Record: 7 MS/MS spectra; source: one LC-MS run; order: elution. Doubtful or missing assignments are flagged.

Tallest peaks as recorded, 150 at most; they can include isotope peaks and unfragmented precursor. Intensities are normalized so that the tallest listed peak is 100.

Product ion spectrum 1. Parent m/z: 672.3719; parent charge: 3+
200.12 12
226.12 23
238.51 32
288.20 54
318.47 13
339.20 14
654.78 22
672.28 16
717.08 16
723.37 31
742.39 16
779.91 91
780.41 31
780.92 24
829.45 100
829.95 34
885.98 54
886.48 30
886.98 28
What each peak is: -
Proposed peptide: no peptide assigned

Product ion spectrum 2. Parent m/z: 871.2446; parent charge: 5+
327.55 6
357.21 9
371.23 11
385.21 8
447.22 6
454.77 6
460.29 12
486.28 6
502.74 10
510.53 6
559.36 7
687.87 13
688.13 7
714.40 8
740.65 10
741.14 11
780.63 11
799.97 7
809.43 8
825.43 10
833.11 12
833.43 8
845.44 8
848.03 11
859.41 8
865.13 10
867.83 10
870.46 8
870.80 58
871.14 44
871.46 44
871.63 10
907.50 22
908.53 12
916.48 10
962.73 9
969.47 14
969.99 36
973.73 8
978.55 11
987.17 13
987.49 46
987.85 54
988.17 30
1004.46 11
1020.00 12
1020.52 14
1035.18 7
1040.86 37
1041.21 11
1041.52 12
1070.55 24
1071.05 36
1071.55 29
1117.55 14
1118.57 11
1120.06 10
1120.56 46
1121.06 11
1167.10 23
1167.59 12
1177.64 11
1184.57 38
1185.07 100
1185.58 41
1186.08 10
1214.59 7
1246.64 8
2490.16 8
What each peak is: 357.21 = b3; 460.29 = y4; 502.74 = b8++; 559.36 = y5; 714.40 = y13++; 907.50 = y8; 916.48 = y25+++; 978.55 = y9; 987.17 = y27+++; 1004.46 = b8; 1117.55 = b9; 1118.57 = y20++; 1167.10 = y21++; 1167.59 = y21++ 13C; 1177.64 = y11
Proposed peptide: DLKQEDFQLLC[Carbamidomethyl]PDGTKKPVTEFATC[Carbamidomethyl]HLAQAPNHVVVSR with an M+3 precursor 90%
Modifications: carbamidomethylation on C11 and carbamidomethylation on C25; Elemental formula: C190H302N54O59S2; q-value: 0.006

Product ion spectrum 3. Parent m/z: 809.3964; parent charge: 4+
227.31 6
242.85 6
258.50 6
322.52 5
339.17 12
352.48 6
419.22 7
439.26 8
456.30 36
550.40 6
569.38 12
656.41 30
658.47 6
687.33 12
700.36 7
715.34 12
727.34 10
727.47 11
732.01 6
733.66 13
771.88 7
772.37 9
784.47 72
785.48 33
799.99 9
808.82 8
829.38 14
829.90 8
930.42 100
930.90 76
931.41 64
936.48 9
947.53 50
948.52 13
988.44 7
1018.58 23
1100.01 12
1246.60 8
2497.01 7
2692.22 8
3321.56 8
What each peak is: 419.22 = b7++; 439.26 = y4-NH3; 456.30 = y4; 569.38 = y5; 656.41 = y6; 700.36 = b6; 715.34 = b12++; 771.88 = b13++; 784.47 = y8; 785.48 = y8 13C; 829.38 = b14++; 930.42 = b16++; 936.48 = b8; 947.53 = y9; 948.52 = y9 13C; 1018.58 = y10; 1100.01 = b20-NH3++
Proposed peptide: LRETEAHVC[Carbamidomethyl]FEGLDSDPTGTAYGASIPLAR with an M+1 precursor 90%
Modifications: carbamidomethylation on C9; Elemental formula: C139H217N39O48S; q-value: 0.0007; Species: Rattus norvegicus

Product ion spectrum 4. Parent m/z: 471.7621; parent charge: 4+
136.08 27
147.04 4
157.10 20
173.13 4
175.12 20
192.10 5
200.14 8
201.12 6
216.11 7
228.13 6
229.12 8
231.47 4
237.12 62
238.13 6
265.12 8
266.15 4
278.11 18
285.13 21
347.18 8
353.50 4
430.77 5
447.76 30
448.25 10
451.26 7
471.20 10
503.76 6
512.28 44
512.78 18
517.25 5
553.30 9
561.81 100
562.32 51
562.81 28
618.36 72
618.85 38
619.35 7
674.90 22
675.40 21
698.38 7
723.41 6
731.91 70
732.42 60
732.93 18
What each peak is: 136.08 = Y immonium; 157.10 = b2; 175.12 = y1; 200.14 = int. NI-CO; 201.12 = int. VT; 228.13 = int. NI; 229.12 = int. VE; 278.11 = int. YN; 347.18 = y5-NH3++; 447.76 = y7++; 503.76 = y8-NH3++; 512.28 = y8++; 512.78 = y8++ 13C; 517.25 = b5-H2O; 553.30 = y9-NH3++; 561.81 = y9++; 562.32 = y9++ 13C; 618.36 = y10++; 618.85 = y10++ 13C; 619.35 = y10++ 13C2; 674.90 = y11++; 675.40 = y11++ 13C; 723.41 = y12-NH3++; 731.91 = y12++; 732.42 = y12++ 13C
Proposed peptide: GVTYNIIVEALHNQRR with an M+1 precursor 99%
Modifications: none; Elemental formula: C82H135N27O24; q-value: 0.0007; Species: Rattus norvegicus

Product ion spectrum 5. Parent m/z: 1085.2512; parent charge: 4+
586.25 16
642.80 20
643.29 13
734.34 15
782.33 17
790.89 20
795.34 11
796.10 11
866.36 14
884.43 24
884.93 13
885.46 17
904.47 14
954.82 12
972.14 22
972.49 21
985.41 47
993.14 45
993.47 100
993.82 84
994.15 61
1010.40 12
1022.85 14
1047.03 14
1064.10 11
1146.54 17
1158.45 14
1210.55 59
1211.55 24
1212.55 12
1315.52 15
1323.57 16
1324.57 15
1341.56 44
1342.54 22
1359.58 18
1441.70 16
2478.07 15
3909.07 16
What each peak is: 734.34 = y13++; 782.33 = y7; 790.89 = y14++; 866.36 = b6; 993.14 = y25+++; 993.47 = y25+++ 13C; 1010.40 = b8; 1146.54 = y11-CH4SO; 1210.55 = y11; 1211.55 = y11 13C; 1212.55 = y11 13C2; 1341.56 = b11-H2O; 1359.58 = b11
Proposed peptide: DYWTYHGSFTTPPC[Carbamidomethyl]EEC[Carbamidomethyl]IVWLLLKEPMTVSSDQM[Oxidation]AK with an M+2 precursor 60%

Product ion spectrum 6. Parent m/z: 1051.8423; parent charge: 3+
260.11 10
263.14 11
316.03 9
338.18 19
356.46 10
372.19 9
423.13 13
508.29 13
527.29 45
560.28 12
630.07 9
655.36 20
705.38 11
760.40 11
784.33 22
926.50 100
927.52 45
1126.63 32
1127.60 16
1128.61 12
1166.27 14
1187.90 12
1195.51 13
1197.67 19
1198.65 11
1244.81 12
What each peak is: 260.11 = int. VC[Carbamidomethyl]; 263.14 = b2; 338.18 = y2; 508.29 = y4; 655.36 = y5; 784.33 = b6; 926.50 = y8; 1126.63 = y10; 1197.67 = y11
Proposed peptide: YVVC[Carbamidomethyl]FDPLDGSSNIDC[Carbamidomethyl]LASIGTIFGIYR with an M+1 precursor 85%
Modifications: carbamidomethylation on C4 and carbamidomethylation on C16; Elemental formula: C141H214N34O44S2; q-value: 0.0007; Species: Rattus norvegicus

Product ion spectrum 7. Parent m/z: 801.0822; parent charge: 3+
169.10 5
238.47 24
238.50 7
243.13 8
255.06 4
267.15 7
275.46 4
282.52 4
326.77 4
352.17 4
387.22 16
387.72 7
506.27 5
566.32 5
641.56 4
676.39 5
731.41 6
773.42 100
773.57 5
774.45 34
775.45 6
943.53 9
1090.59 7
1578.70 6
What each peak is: 169.10 = int. PA; 243.13 = b2; 387.22 = y7++; 506.27 = y4; 566.32 = b5-H2O; 676.39 = y6; 773.42 = y7; 943.53 = y9; 1090.59 = y10
Proposed peptide: ELLLDMFSDVFFGIPAVLMSR with an M+1 precursor 90%
Modifications: none; Elemental formula: C112H174N24O30S2; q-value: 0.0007

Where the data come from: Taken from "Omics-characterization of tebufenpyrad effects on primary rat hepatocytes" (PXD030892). Origin (species): Rattus norvegicus. Conditions of this sample: treatment: vehicle (DMSO); dose: 0 µM (1% DMSO); time: 24 h. Digestion of the proteins employed trypsin. Analysis was carried out on Q Exactive.